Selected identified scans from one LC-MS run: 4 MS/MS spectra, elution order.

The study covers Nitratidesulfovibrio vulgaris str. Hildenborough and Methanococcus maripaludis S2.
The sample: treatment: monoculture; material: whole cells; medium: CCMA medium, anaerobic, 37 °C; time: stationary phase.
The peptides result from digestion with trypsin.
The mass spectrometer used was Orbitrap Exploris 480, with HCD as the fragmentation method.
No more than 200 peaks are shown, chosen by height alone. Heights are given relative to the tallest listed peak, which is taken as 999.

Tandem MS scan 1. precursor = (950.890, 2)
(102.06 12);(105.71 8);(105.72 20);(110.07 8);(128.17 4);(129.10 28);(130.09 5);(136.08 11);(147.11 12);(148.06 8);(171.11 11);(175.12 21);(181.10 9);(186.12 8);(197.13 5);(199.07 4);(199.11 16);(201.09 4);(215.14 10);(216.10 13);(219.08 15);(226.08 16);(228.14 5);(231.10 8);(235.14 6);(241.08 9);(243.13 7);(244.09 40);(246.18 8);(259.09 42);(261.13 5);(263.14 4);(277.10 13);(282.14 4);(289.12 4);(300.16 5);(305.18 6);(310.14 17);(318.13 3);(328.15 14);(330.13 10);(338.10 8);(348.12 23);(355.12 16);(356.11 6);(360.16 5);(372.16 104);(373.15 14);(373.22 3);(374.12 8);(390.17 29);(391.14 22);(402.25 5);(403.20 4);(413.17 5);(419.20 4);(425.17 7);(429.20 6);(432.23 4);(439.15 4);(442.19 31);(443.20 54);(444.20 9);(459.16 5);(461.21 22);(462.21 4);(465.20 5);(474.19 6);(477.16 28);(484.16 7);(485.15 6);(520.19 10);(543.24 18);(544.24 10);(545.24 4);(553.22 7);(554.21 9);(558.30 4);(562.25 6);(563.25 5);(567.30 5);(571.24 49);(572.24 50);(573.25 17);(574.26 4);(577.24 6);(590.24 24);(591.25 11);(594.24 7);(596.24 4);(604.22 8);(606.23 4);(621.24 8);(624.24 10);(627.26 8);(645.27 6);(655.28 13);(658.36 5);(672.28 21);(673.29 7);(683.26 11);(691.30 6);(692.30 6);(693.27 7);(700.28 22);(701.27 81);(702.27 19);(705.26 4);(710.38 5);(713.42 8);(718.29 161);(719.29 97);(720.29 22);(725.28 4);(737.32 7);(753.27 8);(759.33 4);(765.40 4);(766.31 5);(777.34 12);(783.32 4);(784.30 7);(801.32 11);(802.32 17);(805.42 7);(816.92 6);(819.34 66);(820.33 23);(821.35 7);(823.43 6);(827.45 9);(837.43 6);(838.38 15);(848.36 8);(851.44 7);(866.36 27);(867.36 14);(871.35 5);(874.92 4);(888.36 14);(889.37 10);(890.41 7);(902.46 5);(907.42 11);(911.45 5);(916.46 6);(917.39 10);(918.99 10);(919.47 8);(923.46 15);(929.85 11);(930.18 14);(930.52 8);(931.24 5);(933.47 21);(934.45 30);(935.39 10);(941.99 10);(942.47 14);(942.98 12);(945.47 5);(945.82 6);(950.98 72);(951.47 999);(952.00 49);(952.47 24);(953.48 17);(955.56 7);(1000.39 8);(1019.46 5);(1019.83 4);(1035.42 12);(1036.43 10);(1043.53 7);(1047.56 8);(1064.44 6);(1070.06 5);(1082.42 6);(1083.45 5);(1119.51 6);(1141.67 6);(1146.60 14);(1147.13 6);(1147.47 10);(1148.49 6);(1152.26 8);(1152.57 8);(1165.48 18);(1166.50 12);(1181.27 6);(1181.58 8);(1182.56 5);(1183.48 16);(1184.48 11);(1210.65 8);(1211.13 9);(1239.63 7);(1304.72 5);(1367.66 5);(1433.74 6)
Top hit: EIM[+15.9949]AEEFSETPTENEE, probability 99%
Intensity explained: 37%
Marked peaks: 102.06 [a1] | 148.06 [y1] | 171.11 [internal TP-CO] | 181.10 [internal TP-H2O] | 199.11 [internal TP] | 201.09 [internal AE] | 215.14 [a2] | 216.10 [internal EN-CO] | 219.08 [internal M[+15.9949]A] | 226.08 [internal EN-H2O] | 231.10 [internal ET] | 243.13 [b2] | 244.09 [internal EN] | 259.09 [y2-H2O] | 261.13 [internal IM[+15.9949]] | 277.10 [y2] | 282.14 [internal TPT-H2O] | 300.16 [internal TPT] | 310.14 [internal ETP-H2O] | 318.13 [internal SET] | 328.15 [internal ETP] | 330.13 [internal AEE] | 348.12 [internal M[+15.9949]AE] | 372.16 [b3-H2O] | 374.12 [y3-NH3] | 390.17 [b3] | 391.14 [y3] | 429.20 [internal ETPT] | 442.19 [internal PTEN] | 443.20 [b4-H2O] | 444.20 [b4-H2O 13C] | 461.21 [b4] | 462.21 [b4 13C] | 465.20 [internal FSET] | 474.19 [internal TENE] | 477.16 [internal M[+15.9949]AEE] | 520.19 [y4] | 562.25 [a5] | 571.24 [internal PTENE] | 572.24 [b5-H2O] | 573.25 [b5-H2O 13C] | 590.24 [b5] | 591.25 [b5 13C] | 604.22 [y5-NH3] | 621.24 [y5] | 700.28 [y6-H2O] | 718.29 [y6] | 719.29 [y6 13C] | 720.29 [y6 13C2] | 801.32 [y7-H2O] | 802.32 [y7-NH3] | 819.34 [y7] | 848.36 [b7-H2O] | 866.36 [b7] | 867.36 [b7 13C] | 935.39 [b8-H2O] | 1035.42 [y9] | 1036.43 [y9 13C] | 1064.44 [b9-H2O] | 1165.48 [b10-H2O] | 1183.48 [b10] | 1184.48 [b10 13C]

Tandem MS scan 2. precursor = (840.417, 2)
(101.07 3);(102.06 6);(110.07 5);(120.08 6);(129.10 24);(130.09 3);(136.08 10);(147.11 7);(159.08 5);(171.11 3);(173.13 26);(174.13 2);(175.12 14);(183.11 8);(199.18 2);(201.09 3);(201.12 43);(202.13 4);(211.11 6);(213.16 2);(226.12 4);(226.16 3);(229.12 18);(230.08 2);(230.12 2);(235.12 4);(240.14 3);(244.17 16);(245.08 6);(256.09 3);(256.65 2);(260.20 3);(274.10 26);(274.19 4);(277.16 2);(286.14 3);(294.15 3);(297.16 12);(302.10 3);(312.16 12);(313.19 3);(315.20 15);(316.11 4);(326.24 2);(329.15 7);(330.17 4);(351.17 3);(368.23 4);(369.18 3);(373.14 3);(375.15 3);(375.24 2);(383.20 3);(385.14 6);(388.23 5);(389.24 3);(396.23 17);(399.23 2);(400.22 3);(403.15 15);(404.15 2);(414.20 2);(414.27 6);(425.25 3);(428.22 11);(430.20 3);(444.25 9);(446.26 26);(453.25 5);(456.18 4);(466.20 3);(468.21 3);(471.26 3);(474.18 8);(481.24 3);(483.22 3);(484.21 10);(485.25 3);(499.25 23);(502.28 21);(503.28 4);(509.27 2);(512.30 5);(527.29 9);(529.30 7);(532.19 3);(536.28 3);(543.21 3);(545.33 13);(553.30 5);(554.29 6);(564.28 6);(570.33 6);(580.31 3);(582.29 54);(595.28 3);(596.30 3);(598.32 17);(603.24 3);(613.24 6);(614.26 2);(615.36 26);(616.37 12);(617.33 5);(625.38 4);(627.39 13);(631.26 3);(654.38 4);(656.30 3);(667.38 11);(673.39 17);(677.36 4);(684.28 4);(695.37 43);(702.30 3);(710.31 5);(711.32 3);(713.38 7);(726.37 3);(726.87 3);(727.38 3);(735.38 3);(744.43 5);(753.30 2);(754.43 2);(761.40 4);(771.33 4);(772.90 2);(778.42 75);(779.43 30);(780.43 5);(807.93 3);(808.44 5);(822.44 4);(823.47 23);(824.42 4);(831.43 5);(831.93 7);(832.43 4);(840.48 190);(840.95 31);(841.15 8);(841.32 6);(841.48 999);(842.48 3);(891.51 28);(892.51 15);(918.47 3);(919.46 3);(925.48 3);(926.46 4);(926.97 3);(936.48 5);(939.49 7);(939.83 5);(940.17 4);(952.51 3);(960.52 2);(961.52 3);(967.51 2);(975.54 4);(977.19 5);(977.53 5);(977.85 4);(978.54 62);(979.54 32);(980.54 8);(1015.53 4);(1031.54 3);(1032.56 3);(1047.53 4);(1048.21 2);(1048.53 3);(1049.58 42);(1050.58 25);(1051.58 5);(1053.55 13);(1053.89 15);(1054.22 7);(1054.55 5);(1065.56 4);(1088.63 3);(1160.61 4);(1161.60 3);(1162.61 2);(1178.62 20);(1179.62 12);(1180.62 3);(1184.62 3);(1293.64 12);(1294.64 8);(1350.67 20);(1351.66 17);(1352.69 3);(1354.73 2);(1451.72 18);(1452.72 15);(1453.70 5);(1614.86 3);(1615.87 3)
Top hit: EVTGDEASIYLNNVR, probability 99%
Intensity explained: 27%
Marked peaks: 102.06 [a1] | 136.08 [imm Y] | 159.08 [internal TG] | 175.12 [y1] | 201.09 [internal EA] | 201.12 [a2] | 202.13 [a2 13C] | 211.11 [b2-H2O] | 229.12 [b2] | 230.12 [b2 13C] | 245.08 [internal DE] | 256.09 [internal TGD-H2O] | 274.10 [internal TGD] | 274.19 [y2] | 277.16 [internal IY] | 302.10 [internal GDE] | 312.16 [b3-H2O] | 316.11 [internal DEA] | 330.17 [b3] | 369.18 [b4-H2O] | 373.14 [internal GDEA] | 388.23 [y3] | 403.15 [internal TGDE] | 404.15 [internal TGDE 13C] | 446.26 [y7²⁺] | 484.21 [b5-H2O] | 485.25 [y4-NH3] | 502.28 [y4] | 503.28 [y4 13C] | 613.24 [b6-H2O] | 615.36 [y5] | 616.37 [y5 13C] | 631.26 [b6] | 684.28 [b7-H2O] | 702.30 [b7] | 761.40 [y6-NH3] | 778.42 [y6] | 779.43 [y6 13C] | 780.43 [y6 13C2] | 891.51 [y7] | 892.51 [y7 13C] | 978.54 [y8] | 979.54 [y8 13C] | 980.54 [y8 13C2] | 1049.58 [y9] | 1050.58 [y9 13C] | 1051.58 [y9 13C2] | 1160.61 [y10-H2O] | 1178.62 [y10] | 1179.62 [y10 13C] | 1180.62 [y10 13C2] | 1293.64 [y11] | 1294.64 [y11 13C] | 1350.67 [y12] | 1351.66 [y12 13C] | 1451.72 [y13]
Probable second peptide in the scan: TVNDIPERPEVMKPHPYGLTTDELLHISR, charge 4, m/z 840.19; its peaks: 375.24 [y3] | 430.20 [b4] | 512.30 [y4] | 625.38 [y5] | 1614.86 [y14]

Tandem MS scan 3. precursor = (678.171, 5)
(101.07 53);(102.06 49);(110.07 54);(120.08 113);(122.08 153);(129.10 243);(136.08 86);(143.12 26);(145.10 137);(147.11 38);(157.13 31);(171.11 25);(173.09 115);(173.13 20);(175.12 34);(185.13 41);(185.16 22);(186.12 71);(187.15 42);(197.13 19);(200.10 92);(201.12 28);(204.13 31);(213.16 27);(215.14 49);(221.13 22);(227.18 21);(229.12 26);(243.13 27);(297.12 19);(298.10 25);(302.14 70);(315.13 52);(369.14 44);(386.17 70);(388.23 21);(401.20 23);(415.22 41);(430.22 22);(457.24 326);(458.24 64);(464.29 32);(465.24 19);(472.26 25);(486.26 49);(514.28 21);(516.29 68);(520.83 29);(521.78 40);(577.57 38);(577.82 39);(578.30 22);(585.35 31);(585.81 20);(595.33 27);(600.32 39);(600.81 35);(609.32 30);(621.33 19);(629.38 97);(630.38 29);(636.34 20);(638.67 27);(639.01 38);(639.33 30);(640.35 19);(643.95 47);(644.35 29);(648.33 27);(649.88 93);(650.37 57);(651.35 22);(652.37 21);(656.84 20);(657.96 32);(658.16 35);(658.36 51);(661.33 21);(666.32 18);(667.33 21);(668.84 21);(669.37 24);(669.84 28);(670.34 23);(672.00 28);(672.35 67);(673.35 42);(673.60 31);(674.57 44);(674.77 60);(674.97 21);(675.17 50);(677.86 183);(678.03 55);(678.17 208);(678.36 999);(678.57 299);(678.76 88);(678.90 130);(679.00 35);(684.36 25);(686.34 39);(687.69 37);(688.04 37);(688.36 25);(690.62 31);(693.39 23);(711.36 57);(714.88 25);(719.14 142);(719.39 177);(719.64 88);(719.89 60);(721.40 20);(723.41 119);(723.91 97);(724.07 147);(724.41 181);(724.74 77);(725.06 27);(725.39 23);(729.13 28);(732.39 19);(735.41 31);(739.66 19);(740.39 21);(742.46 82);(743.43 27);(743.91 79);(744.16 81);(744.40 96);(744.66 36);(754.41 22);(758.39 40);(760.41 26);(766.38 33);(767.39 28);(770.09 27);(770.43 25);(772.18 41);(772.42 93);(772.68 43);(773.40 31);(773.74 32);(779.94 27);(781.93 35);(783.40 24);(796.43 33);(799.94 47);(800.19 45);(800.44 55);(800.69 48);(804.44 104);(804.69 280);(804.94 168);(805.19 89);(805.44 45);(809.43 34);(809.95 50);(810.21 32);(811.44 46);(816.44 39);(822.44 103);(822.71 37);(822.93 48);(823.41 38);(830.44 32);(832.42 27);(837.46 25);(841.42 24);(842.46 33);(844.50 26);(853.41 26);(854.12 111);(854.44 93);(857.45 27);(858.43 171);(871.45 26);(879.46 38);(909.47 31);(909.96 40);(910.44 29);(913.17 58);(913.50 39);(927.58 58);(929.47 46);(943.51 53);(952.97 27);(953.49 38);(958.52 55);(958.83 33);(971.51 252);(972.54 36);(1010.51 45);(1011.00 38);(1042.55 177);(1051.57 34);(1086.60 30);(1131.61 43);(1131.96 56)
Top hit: TAELVHDVSKHPEKEQIFEEIGKIIQNVR, probability 99%
Intensity explained: 23%
Marked peaks: 101.07 [imm Q] | 102.06 [imm E] | 110.07 [imm H] | 120.08 [imm F] | 145.10 [a2] | 173.09 [b2] | 175.12 [y1] | 302.14 [b3] | 388.23 [y3] | 415.22 [b4] | 464.29 [y8²⁺] | 514.28 [b5] | 516.29 [y4] | 520.83 [y9²⁺] | 585.35 [y10²⁺] | 600.32 [b11-H2O²⁺] | 600.81 [b11-NH3²⁺] | 609.32 [b11²⁺] | 629.38 [y5] | 630.38 [y5 13C] | 649.88 [y11²⁺] | 651.35 [b6] | 657.96 [y28⁵⁺] | 658.16 [y28⁵⁺ 13C] | 658.36 [y28⁵⁺ 13C2] | 674.57 [p-H2O⁵⁺] | 674.77 [p-NH3⁵⁺] | 678.17 [p⁵⁺] | 723.41 [y12²⁺] | 724.07 [y18³⁺] | 724.41 [y18³⁺ 13C] | 724.74 [y18³⁺ 13C2] | 742.46 [y6] | 766.38 [b7] | 767.39 [b7 13C] | 927.58 [y8] | 958.52 [y24³⁺] | 971.51 [b17²⁺] | 972.54 [y16²⁺]

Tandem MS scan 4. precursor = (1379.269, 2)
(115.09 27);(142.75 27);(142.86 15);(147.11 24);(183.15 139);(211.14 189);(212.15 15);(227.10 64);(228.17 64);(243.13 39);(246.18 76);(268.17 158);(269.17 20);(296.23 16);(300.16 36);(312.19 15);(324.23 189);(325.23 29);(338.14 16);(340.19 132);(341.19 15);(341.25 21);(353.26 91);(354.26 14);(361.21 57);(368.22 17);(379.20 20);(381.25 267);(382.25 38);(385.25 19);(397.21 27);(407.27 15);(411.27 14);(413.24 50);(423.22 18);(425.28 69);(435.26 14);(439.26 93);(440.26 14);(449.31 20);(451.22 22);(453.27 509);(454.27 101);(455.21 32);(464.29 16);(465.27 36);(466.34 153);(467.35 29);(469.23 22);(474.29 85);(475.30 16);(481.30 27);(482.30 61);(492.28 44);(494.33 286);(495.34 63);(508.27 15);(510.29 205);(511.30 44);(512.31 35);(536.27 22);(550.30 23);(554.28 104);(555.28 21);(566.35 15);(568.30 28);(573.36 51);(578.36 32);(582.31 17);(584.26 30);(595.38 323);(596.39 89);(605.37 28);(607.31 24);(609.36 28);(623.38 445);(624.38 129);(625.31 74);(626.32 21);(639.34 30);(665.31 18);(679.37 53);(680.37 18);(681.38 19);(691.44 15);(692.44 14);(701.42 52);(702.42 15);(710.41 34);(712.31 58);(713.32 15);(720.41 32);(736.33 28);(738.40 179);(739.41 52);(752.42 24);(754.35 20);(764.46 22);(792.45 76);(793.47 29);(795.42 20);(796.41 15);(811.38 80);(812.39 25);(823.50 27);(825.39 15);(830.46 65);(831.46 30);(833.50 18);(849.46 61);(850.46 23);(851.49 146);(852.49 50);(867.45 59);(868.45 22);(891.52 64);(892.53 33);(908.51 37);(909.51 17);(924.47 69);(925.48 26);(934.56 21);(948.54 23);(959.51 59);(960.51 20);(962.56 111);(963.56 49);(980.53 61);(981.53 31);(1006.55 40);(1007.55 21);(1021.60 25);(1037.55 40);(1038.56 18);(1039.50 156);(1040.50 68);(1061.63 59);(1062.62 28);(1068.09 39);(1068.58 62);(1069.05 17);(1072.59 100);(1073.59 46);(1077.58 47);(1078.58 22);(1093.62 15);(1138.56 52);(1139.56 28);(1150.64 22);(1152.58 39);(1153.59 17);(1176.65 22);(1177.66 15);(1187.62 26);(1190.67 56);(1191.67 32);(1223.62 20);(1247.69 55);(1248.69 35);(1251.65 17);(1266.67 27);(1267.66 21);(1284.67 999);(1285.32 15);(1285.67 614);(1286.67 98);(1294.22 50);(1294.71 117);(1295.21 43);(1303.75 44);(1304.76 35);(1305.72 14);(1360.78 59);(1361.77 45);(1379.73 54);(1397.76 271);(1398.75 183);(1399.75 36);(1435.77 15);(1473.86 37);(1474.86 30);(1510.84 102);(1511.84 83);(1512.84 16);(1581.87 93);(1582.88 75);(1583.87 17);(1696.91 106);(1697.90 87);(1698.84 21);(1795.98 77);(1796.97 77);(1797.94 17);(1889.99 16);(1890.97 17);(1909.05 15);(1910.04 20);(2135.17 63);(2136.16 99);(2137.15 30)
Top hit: GLPLLEPEIVDALLPDLEEQVLDVK, probability 99%
Intensity explained: 68%
Marked peaks: 147.11 [y1] | 183.15 [internal LP-CO] | 211.14 [internal LP] | 212.15 [internal LP 13C] | 227.10 [internal EP] | 228.17 [y2-H2O] | 243.13 [internal LE] | 246.18 [y2] | 268.17 [b3] | 269.17 [b3 13C] | 300.16 [internal DAL] | 324.23 [internal LPL] | 325.23 [internal LPL 13C] | 340.19 [internal LEP] | 341.19 [internal LEP 13C] | 353.26 [a4] | 354.26 [a4 13C] | 361.21 [y3] | 381.25 [b4] | 382.25 [b4 13C] | 413.24 [internal DALL] | 439.26 [internal PEIV] | 440.26 [internal PEIV 13C] | 453.27 [internal PLLE] | 454.27 [internal PLLE 13C] | 455.21 [internal PDLE] | 466.34 [a5] | 467.35 [a5 13C] | 469.23 [internal LEPE] | 474.29 [y4] | 475.30 [y4 13C] | 494.33 [b5] | 495.34 [b5 13C] | 554.28 [internal PEIVD] | 555.28 [internal PEIVD 13C] | 573.36 [y5] | 584.26 [internal PDLEE] | 595.38 [a6] | 596.39 [a6 13C] | 605.37 [b6-H2O] | 623.38 [b6] | 624.38 [b6 13C] | 679.37 [internal PLLEPE] | 680.37 [internal PLLEPE 13C] | 701.42 [y6] | 702.42 [y6 13C] | 830.46 [y7] | 831.46 [y7 13C] | 934.56 [a9] | 959.51 [y8] | 960.51 [y8 13C] | 962.56 [b9] | 963.56 [b9 13C] | 1061.63 [b10] | 1062.62 [b10 13C] | 1072.59 [y9] | 1073.59 [y9 13C] | 1176.65 [b11] | 1177.66 [b11 13C] | 1187.62 [y10] | 1247.69 [b12] | 1248.69 [b12 13C] | 1266.67 [y11-H2O] | 1284.67 [y11] | 1285.67 [y11 13C] | 1286.67 [y11 13C2] | 1294.22 [y23²⁺] | 1294.71 [y23²⁺ 13C] | 1295.21 [y23²⁺ 13C2] | 1360.78 [b13] | 1361.77 [b13 13C] | 1397.76 [y12] | 1398.75 [y12 13C] | 1399.75 [y12 13C2] | 1473.86 [b14] | 1474.86 [b14 13C] | 1510.84 [y13] | 1511.84 [y13 13C] | 1512.84 [y13 13C2] | 1581.87 [y14] | 1582.88 [y14 13C] | 1583.87 [y14 13C2] | 1696.91 [y15] | 1795.98 [y16] | 1909.05 [y17] | 2135.17 [y19] | 2136.16 [y19 13C] | 2137.15 [y19 13C2]